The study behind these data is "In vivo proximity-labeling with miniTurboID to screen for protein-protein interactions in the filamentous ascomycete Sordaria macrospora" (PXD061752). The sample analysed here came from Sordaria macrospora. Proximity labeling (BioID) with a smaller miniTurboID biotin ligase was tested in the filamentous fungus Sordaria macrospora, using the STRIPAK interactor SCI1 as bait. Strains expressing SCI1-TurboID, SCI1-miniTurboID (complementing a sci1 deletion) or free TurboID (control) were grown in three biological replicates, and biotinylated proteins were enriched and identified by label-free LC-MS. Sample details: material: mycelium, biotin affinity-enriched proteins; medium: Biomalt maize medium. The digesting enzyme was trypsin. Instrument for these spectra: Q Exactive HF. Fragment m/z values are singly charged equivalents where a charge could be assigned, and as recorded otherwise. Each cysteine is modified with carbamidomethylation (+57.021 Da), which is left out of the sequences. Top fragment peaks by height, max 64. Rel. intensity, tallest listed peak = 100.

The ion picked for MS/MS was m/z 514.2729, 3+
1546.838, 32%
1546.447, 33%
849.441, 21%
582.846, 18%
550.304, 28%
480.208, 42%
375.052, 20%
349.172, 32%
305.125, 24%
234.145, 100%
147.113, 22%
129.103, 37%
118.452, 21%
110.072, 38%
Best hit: LAHLDLEGLVMDSK
Probability correct: 90%
Could also be: nothing close
Modifications: none; Precursor mass error: +0.1 ppm; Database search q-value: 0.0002; Species: Sordaria macrospora; Precursor neutral mass: 1539.797 Da
Explained peaks: 147.113 = y1 | 234.145 = y2 | 349.172 = y3 | 480.208 = y4 | 550.304 = b5 | 849.441 = b8 | 129.103 = y1-H2O | 110.072 = immonium H